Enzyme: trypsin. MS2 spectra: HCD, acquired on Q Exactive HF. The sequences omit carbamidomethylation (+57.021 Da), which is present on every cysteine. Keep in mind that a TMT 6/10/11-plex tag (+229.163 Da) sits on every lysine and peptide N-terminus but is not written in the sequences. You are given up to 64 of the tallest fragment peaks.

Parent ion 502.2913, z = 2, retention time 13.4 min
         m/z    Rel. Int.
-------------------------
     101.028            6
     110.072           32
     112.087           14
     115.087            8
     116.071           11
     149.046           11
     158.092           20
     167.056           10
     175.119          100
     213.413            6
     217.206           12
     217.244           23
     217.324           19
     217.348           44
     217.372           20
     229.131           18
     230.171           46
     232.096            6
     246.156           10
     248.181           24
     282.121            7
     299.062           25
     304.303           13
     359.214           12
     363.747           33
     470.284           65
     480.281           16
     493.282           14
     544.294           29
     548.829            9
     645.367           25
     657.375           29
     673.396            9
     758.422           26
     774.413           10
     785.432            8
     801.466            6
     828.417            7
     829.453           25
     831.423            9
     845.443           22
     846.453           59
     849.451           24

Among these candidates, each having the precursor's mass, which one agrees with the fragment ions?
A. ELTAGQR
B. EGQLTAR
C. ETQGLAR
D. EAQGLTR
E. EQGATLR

B, peptide EGQLTAR.

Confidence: probable, 90%
Interpreted peaks: immonium R-NH3 = 112.087, y1-NH3 = 158.092, y1 = 175.119, y2-NH3 = 229.131, tag ion = 230.171, y2 = 246.156, b1 = 359.214, prec-H2O(2+) = 493.282, b3 = 544.294, y6 = 645.367, b4 = 657.375, b5 = 758.422, a6 = 801.466, b6 = 829.453